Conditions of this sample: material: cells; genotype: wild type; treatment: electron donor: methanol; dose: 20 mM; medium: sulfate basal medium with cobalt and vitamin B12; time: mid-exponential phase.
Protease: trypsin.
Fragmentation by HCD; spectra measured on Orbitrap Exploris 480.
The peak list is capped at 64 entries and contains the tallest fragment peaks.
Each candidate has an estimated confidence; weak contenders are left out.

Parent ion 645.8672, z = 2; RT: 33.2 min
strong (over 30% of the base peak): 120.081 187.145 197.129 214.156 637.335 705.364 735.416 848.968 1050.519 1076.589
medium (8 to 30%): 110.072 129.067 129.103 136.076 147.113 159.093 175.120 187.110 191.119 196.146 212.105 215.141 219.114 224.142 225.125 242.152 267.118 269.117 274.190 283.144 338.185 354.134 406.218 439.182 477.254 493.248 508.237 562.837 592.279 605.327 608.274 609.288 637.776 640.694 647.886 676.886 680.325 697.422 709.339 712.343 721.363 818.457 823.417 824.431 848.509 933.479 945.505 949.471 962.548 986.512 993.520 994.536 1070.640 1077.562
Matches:
* TLNNLGNLLYR [0.99]
PTMs: none; Chemical formula: C57H95N17O17; Calculated mass: 1289.7092 Da; Share of listed intensity explained: 20%; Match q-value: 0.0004; Order not fixed by the main ion series: T1-L2, G6-L9
Annotated peaks: 175.120 [y1+ +R] | 338.185 [y2+ +Y] | 735.416 [y6+] | 848.509 [y7+ +L] | 962.548 [y8+ +N] | 1076.589 [y9+ +N] | 215.141 [b2+ +TL] | 197.129 [b2-H2O+] | 187.145 [a2+] | 136.076 [immonium Y]
Looks chimeric with: QITDLLDAAGM[Oxidation]K (2+), giving 147.113 [y1+] | 242.152 [b2+] | 493.248 [y5+] | 608.274 [y6+] | 721.363 [y7+] | 949.471 [y9+] | 1050.519 [y10+]